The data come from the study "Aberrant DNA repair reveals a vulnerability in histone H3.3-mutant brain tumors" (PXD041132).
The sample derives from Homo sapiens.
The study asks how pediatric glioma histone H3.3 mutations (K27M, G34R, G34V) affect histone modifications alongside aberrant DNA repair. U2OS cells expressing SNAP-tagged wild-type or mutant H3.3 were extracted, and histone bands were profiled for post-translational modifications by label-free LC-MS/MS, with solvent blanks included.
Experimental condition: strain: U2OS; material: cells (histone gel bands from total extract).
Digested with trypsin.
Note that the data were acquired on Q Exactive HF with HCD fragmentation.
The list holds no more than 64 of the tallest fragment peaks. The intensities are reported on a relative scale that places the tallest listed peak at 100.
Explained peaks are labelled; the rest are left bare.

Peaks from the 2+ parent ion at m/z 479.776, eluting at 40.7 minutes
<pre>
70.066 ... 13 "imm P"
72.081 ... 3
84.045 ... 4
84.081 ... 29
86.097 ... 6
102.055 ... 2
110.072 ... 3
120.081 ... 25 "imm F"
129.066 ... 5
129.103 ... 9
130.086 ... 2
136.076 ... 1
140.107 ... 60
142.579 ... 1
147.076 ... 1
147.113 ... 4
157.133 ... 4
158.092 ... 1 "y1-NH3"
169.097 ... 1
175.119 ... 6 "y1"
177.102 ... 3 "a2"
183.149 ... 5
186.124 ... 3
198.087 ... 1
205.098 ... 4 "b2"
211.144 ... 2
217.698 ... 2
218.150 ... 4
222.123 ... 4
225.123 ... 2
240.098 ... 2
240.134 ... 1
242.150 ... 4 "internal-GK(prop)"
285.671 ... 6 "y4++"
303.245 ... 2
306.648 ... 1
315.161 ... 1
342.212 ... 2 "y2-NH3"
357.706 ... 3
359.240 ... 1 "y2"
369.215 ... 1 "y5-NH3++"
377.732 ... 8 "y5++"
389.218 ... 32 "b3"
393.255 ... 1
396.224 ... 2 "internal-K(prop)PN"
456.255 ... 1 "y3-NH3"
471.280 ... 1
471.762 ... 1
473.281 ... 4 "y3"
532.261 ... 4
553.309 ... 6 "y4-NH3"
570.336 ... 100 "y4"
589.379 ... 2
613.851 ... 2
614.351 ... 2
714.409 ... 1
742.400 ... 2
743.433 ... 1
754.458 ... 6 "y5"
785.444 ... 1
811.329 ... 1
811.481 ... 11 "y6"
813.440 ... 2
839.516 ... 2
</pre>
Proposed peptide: FGK(prop)PNK(prop)R, 90%
PTMs: propionylation on K3 and propionylation on K6 | Intensity explained: 55% | Cleavages seen: 6 of 6 | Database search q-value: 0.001 | Observed mass: 957.537 Da | Order not fixed by the main ion series: none